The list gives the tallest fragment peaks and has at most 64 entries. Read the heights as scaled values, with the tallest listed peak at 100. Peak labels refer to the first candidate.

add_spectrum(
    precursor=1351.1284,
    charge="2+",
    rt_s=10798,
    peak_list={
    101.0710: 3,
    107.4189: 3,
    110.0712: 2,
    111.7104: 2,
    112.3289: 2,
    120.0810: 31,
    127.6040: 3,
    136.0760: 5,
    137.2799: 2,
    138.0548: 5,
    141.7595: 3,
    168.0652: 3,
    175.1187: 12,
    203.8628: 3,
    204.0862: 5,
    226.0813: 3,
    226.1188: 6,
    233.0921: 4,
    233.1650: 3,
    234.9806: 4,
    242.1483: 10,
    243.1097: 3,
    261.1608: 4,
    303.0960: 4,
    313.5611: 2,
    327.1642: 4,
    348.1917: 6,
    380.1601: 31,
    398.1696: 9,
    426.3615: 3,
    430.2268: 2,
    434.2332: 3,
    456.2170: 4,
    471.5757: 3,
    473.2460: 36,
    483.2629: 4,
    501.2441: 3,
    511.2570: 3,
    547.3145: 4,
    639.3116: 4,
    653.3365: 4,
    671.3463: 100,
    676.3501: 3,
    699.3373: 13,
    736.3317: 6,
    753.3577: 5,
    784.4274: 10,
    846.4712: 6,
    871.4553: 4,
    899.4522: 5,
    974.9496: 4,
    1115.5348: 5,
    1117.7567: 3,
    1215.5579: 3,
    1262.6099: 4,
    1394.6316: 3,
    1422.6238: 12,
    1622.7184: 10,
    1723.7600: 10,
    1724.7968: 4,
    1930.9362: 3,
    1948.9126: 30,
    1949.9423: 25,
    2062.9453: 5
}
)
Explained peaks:
175.1187 → y1+
473.2460 → y4+
671.3463 → y6+
784.4274 → y7+
899.4522 → y8+
1115.5348 → y10+
1262.6099 → y11+
1422.6238 → y12+
1622.7184 → y14+
1948.9126 → y17+
974.9496 → y17++
2062.9453 → y18+
398.1696 → b3+
511.2570 → b4+
639.3116 → b5+
753.3577 → b6+
456.2170 → y4-NH3+
653.3365 → y6-H2O+
233.0921 → b2-H2O+
380.1601 → b3-H2O+
736.3317 → b6-NH3+
483.2629 → a4+
226.1188 → internal-PQ
233.1650 → internal-FL-CO
242.1483 → internal-LQ
243.1097 → internal-QN
261.1608 → internal-FL
327.1642 → internal-PQT
348.1917 → internal-SFL
430.2268 → internal-QTSL
101.0710 → immonium Q
120.0810 → immonium F
136.0760 → immonium Y
Possible identities:
* YSFLQNPQTSLC[+57.0215]FSES[+27.9949]IPTPSNR (50%)
* YSFLQNPQTSLC[+57.0215]FS[+27.9949]ESIPTPSNR (35%)
Measured neutral mass: 2700.242 Da

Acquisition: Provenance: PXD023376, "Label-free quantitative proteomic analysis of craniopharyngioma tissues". Taxonomy: Homo sapiens. The sample: material: tumor tissue; clinical group: adamantinomatous craniopharyngioma. Proteolysis: trypsin. Instrument: Q Exactive Plus; fragmentation: HCD.